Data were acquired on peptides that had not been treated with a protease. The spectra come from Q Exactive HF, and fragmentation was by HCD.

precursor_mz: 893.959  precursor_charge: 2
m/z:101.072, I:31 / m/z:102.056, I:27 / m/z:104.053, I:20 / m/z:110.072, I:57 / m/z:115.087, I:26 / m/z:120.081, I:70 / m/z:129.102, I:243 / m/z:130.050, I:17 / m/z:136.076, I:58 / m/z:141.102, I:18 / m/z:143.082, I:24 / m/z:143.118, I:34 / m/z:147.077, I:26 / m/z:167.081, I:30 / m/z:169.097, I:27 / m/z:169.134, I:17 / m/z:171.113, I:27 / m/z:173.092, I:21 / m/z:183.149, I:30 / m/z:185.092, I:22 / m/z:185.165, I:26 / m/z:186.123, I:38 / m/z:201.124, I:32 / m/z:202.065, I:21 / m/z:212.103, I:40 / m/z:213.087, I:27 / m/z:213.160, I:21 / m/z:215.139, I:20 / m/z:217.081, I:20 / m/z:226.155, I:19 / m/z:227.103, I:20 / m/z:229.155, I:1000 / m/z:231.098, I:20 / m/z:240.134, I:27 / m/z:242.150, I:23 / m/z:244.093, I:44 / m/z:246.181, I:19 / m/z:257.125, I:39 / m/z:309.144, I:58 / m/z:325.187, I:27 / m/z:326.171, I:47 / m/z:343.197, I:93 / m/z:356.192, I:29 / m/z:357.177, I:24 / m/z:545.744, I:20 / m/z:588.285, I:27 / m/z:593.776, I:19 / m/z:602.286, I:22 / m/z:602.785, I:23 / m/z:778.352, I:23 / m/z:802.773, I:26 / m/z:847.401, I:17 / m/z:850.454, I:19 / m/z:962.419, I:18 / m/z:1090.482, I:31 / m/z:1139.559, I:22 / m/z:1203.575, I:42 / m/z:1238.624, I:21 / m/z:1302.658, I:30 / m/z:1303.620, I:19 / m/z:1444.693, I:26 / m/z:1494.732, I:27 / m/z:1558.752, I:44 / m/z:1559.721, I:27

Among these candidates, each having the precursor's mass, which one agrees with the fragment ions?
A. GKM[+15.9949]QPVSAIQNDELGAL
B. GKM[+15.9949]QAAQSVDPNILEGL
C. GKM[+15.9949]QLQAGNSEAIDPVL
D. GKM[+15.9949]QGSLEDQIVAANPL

The answer is GKM[+15.9949]QGSLEDQIVAANPL, option D. Matches (b and y ions) = 1 for A, 1 for B, 1 for C and 11 for D.

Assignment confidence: high, 99%
Peak labels:
101.072	immonium Q
102.056	immonium E
104.053	immonium M
115.087	int(AA-CO)
143.082	int(AA)
143.118	int(VA-CO)
169.097	b2-NH3
171.113	int(VA)
185.165	int(IV-CO)
186.123	b2
201.124	int(SL)
212.103	int(NP)
213.160	int(IV)
229.155	y2
242.150	int(QI)
244.093	int(DQ)
257.125	int(AAN)
325.187	y3-H2O
326.171	y3-NH3
343.197	y3
356.192	int(VAAN)
357.177	int(DQI)
545.744	b10 2+
593.776	b11-NH3 2+
602.286	b11 2+
602.785	b11 2+ M+1
847.401	b8
962.419	b9
1090.482	b10
1203.575	b11
1444.693	b14
1558.752	b15